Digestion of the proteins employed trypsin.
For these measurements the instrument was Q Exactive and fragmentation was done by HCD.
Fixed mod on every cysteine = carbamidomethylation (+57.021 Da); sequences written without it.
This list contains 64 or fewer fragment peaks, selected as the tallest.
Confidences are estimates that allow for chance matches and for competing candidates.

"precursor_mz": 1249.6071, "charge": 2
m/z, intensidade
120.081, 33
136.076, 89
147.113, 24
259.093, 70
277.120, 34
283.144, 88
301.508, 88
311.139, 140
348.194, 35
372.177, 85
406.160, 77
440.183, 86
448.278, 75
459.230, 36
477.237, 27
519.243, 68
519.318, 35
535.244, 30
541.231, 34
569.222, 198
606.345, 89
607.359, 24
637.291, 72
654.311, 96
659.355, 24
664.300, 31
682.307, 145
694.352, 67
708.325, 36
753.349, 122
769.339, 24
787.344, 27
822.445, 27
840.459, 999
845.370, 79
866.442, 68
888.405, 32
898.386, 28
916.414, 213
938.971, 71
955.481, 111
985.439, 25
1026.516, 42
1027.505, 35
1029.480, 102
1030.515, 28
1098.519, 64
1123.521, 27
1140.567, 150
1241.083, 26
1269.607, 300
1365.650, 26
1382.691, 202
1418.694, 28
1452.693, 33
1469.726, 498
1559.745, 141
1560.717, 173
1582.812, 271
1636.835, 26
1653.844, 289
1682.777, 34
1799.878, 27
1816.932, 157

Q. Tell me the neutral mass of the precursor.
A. Computed: 2497.200 Da. Method: (m/z − 1.00728) × 2.

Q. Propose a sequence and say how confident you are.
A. YFEELYALSIENADPHSASTIK (99%)

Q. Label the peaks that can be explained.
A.
147.113  y_1+
448.278  y_4+
519.318  y_5+
606.345  y_6+
840.459  y_8+
955.481  y_9+
1026.516  y_10+
1140.567  y_11+
1269.607  y_12+
1382.691  y_13+
1469.726  y_14+
1582.812  y_15+
1653.844  y_16+
1816.932  y_17+
311.139  b_2+
440.183  b_3+
569.222  b_4+
682.307  b_5+
845.370  b_6+
916.414  b_7+
1029.480  b_8+
822.445  y_8-H2O+
1365.650  y_13-NH3+
1452.693  y_14-NH3+
1636.835  y_16-NH3+
1799.878  y_17-NH3+
664.300  b_5-H2O+
898.386  b_7-H2O+
1098.519  b_9-H2O+
283.144  a_2+
541.231  a_4+
654.311  a_5+
1241.083  p-NH3++
259.093  int EE
277.120  int FE
348.194  int LYA
372.177  int EEL
406.160  int FEE
477.237  int ELYA
519.243  int FEEL
535.244  int EELY
120.081  Imm-F
136.076  Imm-Y